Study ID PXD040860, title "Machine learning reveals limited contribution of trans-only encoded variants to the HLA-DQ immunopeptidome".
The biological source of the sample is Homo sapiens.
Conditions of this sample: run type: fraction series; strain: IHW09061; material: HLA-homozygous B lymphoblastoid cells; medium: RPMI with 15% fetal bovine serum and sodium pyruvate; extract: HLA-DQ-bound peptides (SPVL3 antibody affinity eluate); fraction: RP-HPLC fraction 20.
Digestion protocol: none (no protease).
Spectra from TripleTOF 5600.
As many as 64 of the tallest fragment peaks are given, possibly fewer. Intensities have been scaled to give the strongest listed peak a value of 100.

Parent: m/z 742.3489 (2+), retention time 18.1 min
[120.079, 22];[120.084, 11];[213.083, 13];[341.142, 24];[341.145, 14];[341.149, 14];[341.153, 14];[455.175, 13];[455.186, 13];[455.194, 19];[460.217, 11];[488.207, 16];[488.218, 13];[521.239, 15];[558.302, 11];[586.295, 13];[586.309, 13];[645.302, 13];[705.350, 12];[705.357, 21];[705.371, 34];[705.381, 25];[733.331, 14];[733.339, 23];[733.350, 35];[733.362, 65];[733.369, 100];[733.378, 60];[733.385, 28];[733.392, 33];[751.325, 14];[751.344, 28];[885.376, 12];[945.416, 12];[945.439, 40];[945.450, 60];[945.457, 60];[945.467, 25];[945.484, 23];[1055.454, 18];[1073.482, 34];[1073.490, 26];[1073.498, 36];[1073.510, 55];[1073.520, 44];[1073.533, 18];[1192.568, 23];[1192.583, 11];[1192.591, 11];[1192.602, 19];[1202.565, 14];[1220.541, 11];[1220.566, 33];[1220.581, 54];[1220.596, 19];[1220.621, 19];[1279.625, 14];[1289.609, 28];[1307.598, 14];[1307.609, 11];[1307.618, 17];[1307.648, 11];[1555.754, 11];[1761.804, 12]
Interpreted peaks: 120.079 [imm(F)], 341.145 [PDQ internal], 488.218 [FPDQ internal], 521.239 [y5-H2O], 558.302 [a5], 586.295 [b5], 645.302 [b11-H2O^2+], 705.371 [a6], 733.339 [prec-H2O^2+], 733.362 [b6], 751.325 [y7], 945.439 [b8], 1073.498 [b9], 1192.568 [a10], 1202.565 [b10-H2O], 1220.566 [b10], 1307.598 [b11]
Proposed peptide: DLNRSFPDQFSTG
P(correct): 99%
PTMs: none
Chemical formula: C64H94N18O23
Precursor mass error: +6.3 ppm
Protein match: Carboxypeptidase D (CPD, O75976)
Protein positions: 215-227
Measured neutral mass: 1482.683 Da
Residues whose order the peaks leave open: D1-S5, P7-D8, T12-G13